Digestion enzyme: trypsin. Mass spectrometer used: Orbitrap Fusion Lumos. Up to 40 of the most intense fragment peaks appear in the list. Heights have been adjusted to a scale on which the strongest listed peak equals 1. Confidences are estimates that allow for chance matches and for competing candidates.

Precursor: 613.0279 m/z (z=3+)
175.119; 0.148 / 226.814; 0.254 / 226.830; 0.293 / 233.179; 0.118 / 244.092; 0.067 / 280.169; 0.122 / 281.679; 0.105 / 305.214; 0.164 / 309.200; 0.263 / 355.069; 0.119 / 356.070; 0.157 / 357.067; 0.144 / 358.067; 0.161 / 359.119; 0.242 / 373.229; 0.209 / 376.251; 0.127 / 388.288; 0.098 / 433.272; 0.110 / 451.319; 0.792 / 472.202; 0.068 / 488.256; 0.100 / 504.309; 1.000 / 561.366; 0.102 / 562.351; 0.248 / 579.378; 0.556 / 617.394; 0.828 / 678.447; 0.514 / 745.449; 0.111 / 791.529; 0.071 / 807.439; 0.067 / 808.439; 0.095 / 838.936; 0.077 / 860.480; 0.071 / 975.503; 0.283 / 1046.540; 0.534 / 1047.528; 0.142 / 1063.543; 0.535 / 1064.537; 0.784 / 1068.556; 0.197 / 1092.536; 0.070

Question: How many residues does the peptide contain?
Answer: 12 residues.

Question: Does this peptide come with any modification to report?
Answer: Reportable modification: yes; a TMTpro tag on the N-terminus and a TMTpro tag on K12.

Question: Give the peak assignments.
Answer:
244.092 → QD internal
281.679 → y2-17^2+
305.214 → intact tag
359.119 → QDD internal
376.251 → b1
433.272 → b2
451.319 → y1
472.202 → LQDD internal
504.309 → b3
561.366 → y2-18
562.351 → y2-17
579.378 → y2
617.394 → b4
678.447 → y3
745.449 → b5
791.529 → y4
860.480 → b6
975.503 → b7
1046.540 → b8

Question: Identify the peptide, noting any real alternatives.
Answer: (tmtpro)-AGALQDDAIVQK(tmtpro)
Probability correct: 99%

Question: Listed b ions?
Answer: b1, b2, b3, b4, b5, b6, b7 and b8.